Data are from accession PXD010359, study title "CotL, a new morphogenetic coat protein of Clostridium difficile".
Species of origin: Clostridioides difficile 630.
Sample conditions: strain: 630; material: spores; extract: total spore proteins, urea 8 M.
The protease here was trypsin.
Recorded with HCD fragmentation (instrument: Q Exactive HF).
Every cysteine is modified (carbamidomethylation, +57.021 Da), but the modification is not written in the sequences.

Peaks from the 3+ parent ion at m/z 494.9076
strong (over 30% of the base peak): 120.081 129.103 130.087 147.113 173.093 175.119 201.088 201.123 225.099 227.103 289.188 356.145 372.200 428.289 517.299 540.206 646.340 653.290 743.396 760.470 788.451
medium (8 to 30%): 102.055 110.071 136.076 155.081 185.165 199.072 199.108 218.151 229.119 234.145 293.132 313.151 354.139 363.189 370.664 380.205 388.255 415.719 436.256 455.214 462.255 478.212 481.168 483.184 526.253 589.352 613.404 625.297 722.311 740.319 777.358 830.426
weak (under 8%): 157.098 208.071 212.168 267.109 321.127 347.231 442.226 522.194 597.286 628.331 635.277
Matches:
1. SHEEGISPEEVAAK (confidence 99%)
Chemical formula: C62H99N17O25
Share of listed intensity explained: 67%
Cleavages seen: 12 of 13
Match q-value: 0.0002
Protein match: Cysteine--tRNA ligase (cysS, Q18CD5)
Organism: Clostridioides difficile
Observed mass: 1481.701 Da
Explained peaks:
102.06,immonium E
110.07,immonium H
129.10,y1-18
130.09,y1-17
147.11,y1
199.11,internal PE-28
201.12,y2-17
218.15,y2
225.10,b2
227.10,internal PE
229.12,internal EV
267.11,internal HE
289.19,y3
354.14,b3
356.15,internal PEE
370.66,b7^2
372.20,y7^2
388.26,y4
415.72,y8^2
455.21,internal PEEV
483.18,b4
517.30,y5
522.19,b5-18
526.25,internal PEEVA
540.21,b5
597.29,internal PEEVAA
625.30,a6
628.33,y6-18
635.28,b6-18
646.34,y6
653.29,b6
722.31,b7-18
740.32,b7
743.40,y7
830.43,y8